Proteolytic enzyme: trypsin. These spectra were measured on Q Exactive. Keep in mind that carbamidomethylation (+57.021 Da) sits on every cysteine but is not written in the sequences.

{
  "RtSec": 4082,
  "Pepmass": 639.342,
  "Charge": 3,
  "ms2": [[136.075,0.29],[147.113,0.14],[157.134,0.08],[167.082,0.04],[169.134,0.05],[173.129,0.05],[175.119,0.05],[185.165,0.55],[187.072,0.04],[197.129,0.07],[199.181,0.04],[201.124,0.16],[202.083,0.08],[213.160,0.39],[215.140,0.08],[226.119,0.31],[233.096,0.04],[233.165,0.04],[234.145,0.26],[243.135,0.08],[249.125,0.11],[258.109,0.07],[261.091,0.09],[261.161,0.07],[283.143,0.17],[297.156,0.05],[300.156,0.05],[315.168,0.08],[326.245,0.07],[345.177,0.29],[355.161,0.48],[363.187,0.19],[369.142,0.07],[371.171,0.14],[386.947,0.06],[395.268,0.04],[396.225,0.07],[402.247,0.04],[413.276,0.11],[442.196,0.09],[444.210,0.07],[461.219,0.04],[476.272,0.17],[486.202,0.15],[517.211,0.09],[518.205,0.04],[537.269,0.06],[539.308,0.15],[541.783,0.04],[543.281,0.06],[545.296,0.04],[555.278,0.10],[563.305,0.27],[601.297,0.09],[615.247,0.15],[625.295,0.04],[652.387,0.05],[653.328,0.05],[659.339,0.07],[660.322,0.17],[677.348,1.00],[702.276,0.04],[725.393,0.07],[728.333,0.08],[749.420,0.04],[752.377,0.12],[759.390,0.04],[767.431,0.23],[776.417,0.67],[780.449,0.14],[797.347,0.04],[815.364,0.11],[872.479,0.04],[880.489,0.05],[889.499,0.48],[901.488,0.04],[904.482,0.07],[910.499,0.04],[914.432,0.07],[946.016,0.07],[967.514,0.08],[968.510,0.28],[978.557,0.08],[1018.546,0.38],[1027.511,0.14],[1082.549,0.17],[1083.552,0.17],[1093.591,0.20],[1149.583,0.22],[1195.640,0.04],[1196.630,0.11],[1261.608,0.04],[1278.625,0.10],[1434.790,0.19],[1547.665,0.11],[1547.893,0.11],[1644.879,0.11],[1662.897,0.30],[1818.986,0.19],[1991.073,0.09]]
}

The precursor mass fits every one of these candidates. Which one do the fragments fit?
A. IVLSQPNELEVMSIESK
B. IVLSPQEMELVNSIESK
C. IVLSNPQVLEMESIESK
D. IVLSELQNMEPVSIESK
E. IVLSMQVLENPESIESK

IVLSPQEMELVNSIESK, option B. Looking at matched b and y ions, we get 10 for A, 17 for B, 9 for C, 10 for D and 9 for E.

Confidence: 99%
Assigned peaks:
147.113 → y1
173.129 → internal-LS-CO
185.165 → a2
201.124 → internal-LS
202.083 → internal-NS
213.160 → b2
215.140 → internal-EL-CO
226.119 → internal-PQ
233.096 → internal-EM-CO
234.145 → y2
243.135 → internal-EL
258.109 → internal-QE
261.091 → internal-EM
297.156 → internal-NSI-H2O
315.168 → internal-NSI
326.245 → b3
345.177 → y3-H2O
355.161 → internal-PQE
363.187 → y3
395.268 → b4-H2O
413.276 → b4
442.196 → internal-SPQE
444.210 → internal-NSIE
476.272 → y4
486.202 → internal-PQEM
545.296 → y5-H2O
563.305 → y5
615.247 → internal-PQEME
659.339 → y6-H2O
660.322 → y6-NH3
677.348 → y6
728.333 → internal-PQEMEL
749.420 → b7-H2O
752.377 → y13 2+
759.390 → y7-NH3
767.431 → b7
776.417 → y7
872.479 → y8-NH3
889.499 → y8
1018.546 → y9
1027.511 → b9
1149.583 → y10
1261.608 → y11-NH3
1278.625 → y11